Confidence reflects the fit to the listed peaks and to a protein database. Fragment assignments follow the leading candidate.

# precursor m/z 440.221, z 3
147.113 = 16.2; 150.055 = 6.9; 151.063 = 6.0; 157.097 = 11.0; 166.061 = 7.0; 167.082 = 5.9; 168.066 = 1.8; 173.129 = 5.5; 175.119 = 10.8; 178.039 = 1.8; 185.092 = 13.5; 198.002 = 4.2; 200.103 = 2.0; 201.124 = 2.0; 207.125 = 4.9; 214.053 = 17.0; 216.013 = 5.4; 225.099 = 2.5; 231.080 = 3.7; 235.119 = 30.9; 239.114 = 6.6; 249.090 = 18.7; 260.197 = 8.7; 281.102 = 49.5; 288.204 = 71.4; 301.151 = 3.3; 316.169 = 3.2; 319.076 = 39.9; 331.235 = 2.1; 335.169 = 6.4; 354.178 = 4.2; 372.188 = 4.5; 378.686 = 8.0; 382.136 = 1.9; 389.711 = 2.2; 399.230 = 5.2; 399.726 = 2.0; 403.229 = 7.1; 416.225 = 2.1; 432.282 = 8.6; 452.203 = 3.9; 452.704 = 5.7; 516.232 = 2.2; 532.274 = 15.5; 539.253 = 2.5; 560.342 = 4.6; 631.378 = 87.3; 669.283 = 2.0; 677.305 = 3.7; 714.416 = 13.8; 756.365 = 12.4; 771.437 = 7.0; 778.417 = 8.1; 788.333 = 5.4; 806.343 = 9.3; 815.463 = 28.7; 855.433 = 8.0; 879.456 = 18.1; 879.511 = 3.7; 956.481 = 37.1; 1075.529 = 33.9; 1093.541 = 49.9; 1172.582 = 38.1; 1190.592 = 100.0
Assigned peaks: y10 at 1190.592; y2 at 288.204; y9 at 1093.541; y10-H2O at 1172.582; y8 at 956.481; y9-H2O at 1075.529; int PH at 235.119; y4 at 532.274; y6 at 756.365; y1 at 175.119; y6^2+ at 378.686; y7 at 855.433; y3 at 403.229; int HT at 239.114; y5^2+ at 335.169; int TV-CO at 173.129; int PH-CO at 207.125; int SH at 225.099; b10^2+ at 516.232; int TV at 201.124; int HED at 382.136
ID: GAPHTVSHEDIR
Match confidence: almost certain
Formula: C55H87N19O19
Calculated mass: 1317.6426 Da
Cleavages seen: 10 of 11
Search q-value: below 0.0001
Protein match: Liprin-alpha 1 (Ppfia1, B8QI33)
Residues: 791-802
Neutral mass: 1317.641 Da
Stretches of unproven order: G1-A2

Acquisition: The sample originates from Mus musculus. Experimental condition: material: RNA pull-down eluate from differentiated neuronal cell lysate; extract: desthiobiotinylated RNA affinity purification. The protease here was trypsin. Note that the instrument was Q Exactive HF. Charge deconvolution was applied to those fragments whose charge was readable.